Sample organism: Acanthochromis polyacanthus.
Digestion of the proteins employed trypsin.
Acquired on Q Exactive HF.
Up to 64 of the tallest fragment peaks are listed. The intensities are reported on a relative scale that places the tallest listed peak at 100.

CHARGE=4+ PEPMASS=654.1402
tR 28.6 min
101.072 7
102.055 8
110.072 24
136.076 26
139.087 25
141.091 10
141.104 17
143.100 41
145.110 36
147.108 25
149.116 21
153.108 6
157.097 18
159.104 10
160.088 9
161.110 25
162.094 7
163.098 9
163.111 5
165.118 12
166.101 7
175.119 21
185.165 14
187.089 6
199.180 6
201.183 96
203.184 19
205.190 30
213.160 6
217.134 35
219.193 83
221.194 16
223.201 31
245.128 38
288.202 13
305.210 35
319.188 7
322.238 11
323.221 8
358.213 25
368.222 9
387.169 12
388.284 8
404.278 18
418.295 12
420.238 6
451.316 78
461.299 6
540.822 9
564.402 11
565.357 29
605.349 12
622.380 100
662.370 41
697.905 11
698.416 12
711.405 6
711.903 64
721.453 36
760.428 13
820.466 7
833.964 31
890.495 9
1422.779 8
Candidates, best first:
  [+304.2054]-VK[+304.2054]EDENVPFLLVGNK[+304.2054] (confidence 99%)
Formula: C98[13C]21H197N28[15N]3O33 | Calculated monoisotopic mass: 2612.5306 Da | Bond coverage: 12 of 14 | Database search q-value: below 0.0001 | Protein: small monomeric GTPase (A0A3Q1F6N8) | Residues: 114-128 | Neutral mass: 2612.532 Da | Stretches of unproven order: K2-D4
Fragment assignments:
101.072 7 [?]
102.055 8 [E immonium]
110.072 24 [?]
136.076 26 [?]
139.087 25 [?]
141.091 10 [?]
141.104 17 [?]
143.100 41 [?]
145.110 36 [?]
147.108 25 [?]
149.116 21 [?]
153.108 6 [?]
157.097 18 [?]
159.104 10 [?]
160.088 9 [?]
161.110 25 [?]
162.094 7 [?]
163.098 9 [?]
163.111 5 [?]
165.118 12 [?]
166.101 7 [?]
175.119 21 [?]
185.165 14 [?]
187.089 6 [?]
199.180 6 [?]
201.183 96 [?]
203.184 19 [?]
205.190 30 [?]
213.160 6 [?]
217.134 35 [?]
219.193 83 [?]
221.194 16 [?]
223.201 31 [?]
245.128 38 [?]
288.202 13 [?]
305.210 35 [whole tag]
319.188 7 [?]
322.238 11 [?]
323.221 8 [?]
358.213 25 [PFL internal]
368.222 9 [?]
387.169 12 [?]
388.284 8 [?]
404.278 18 [b1]
418.295 12 [?]
420.238 6 [?]
451.316 78 [y1]
461.299 6 [?]
540.822 9 [b4++]
564.402 11 [?]
565.357 29 [y2]
605.349 12 [b5++]
622.380 100 [y3]
662.370 41 [b6++]
697.905 11 [?]
698.416 12 [?]
711.405 6 [?]
711.903 64 [b7++]
721.453 36 [y4]
760.428 13 [b8++]
820.466 7 [?]
833.964 31 [b9++]
890.495 9 [b10++]
1422.779 8 [?]